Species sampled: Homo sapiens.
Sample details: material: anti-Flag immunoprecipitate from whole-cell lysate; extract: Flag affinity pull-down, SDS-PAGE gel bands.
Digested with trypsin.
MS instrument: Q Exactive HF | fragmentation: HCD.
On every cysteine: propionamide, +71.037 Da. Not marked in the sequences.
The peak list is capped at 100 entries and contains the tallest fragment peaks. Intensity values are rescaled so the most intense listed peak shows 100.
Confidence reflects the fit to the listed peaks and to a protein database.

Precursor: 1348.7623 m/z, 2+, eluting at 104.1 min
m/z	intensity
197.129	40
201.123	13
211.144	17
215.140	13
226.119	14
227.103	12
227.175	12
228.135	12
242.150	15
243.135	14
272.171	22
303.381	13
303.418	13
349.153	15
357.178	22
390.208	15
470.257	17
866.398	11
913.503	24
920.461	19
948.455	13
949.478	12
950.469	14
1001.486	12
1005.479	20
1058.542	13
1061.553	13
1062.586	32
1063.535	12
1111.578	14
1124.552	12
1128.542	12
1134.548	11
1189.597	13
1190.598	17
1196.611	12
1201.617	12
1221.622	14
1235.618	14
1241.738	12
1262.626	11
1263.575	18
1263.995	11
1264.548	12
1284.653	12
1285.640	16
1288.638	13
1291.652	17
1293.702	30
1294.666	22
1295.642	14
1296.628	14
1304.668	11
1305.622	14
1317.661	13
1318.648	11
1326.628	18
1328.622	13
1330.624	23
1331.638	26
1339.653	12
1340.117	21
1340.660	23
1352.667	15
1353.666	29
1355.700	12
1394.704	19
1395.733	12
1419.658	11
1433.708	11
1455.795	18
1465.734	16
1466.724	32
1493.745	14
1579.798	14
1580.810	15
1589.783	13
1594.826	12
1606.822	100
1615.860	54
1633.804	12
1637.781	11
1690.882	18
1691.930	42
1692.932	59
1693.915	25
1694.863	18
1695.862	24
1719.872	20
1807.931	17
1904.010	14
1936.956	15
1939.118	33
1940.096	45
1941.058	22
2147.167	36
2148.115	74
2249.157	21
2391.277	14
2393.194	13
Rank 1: ELVQPLLALLPDTPGPEPELWLQK (confidence 0.90)
Modifications: none; Calculated monoisotopic mass: 2695.4837 Da; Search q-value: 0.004; From protein: Unhealthy ribosome biogenesis protein 2 homolog (URB2, Q14146); Species: Homo sapiens; Precursor neutral mass: 2695.510 Da
Fragment matches: 215.140 a2 | 243.135 b2 | 470.257 b4 | 913.503 y7 | 1196.611 y10 | 1293.702 y11 | 1394.704 y12 | 1589.783 y14-NH3 | 1606.822 y14 | 1719.872 y15 | 1904.010 y17